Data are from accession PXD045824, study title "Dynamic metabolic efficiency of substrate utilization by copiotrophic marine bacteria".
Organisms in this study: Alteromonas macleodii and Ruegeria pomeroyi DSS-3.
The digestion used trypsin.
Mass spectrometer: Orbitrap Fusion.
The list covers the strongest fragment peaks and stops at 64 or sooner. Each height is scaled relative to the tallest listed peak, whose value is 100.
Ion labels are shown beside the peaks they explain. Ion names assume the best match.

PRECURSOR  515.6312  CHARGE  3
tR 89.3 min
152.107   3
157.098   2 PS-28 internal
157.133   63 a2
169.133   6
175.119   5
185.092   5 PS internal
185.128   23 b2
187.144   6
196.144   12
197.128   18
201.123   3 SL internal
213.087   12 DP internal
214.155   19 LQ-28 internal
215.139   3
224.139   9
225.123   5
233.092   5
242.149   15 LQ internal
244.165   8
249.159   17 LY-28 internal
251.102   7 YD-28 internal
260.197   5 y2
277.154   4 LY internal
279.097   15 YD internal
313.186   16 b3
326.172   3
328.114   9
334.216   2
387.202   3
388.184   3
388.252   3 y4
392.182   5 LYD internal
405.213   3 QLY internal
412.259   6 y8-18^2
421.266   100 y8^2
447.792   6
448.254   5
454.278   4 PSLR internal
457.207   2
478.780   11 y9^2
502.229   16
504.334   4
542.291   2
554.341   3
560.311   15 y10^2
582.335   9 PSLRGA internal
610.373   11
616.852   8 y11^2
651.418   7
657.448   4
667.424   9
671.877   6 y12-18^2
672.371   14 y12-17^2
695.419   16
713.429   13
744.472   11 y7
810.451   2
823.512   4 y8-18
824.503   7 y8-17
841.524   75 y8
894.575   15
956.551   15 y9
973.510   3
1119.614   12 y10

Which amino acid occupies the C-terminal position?
Lysine, i.e. K.

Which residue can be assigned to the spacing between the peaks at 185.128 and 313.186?
The gap amounts to 128.058; the matching residue is glutamine (Q) at residue mass 128.059.

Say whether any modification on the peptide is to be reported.
No.

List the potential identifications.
{"ALQLYDPSLRGALK": 0.99}

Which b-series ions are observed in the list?
b2 and b3.

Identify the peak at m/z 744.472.
The peak at m/z 744.472 is y7: the last 7 residues (SLRGALK), charge 1+.